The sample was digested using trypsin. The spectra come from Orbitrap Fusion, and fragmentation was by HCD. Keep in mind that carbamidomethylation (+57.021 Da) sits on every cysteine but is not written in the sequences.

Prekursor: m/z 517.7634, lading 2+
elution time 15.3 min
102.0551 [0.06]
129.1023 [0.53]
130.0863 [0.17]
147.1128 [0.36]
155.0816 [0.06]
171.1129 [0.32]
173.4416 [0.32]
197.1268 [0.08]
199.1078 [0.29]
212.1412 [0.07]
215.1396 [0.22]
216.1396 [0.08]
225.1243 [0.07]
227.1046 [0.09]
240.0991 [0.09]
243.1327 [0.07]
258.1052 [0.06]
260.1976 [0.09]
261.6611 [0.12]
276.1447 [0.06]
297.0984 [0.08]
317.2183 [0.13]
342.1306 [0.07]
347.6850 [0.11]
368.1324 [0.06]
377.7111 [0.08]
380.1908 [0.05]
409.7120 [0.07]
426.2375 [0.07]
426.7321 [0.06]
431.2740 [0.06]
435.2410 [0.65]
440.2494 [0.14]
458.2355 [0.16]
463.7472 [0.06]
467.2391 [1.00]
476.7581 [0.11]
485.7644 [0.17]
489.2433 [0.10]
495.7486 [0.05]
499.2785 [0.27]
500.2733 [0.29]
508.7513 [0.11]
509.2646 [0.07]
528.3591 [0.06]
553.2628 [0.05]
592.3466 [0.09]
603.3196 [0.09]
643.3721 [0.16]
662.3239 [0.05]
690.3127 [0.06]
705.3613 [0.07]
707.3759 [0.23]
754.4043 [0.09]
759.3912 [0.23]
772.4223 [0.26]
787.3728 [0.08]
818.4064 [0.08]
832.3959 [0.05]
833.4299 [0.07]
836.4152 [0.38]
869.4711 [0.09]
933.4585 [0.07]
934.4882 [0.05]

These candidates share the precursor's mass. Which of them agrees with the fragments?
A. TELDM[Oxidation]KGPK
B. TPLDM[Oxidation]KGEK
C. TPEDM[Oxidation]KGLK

(C)

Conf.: confident
Peak assignments: imm E = 102.06; y1-H2O = 129.10; y1-NH3 = 130.09; y1 = 147.11; a2 = 171.11; b2 = 199.11; y2 = 260.20; y3 = 317.22; int PED = 342.13; y7-H2O++ = 409.71; y8-CH4SO++ = 435.24; y8-H2O++ = 458.24; y8++ = 467.24; parent-CH4SO++ = 485.76; y5 = 592.35; y6 = 707.38; y7-CH4SO = 772.42; y7-H2O = 818.41; y7 = 836.42; y8-CH4SO = 869.47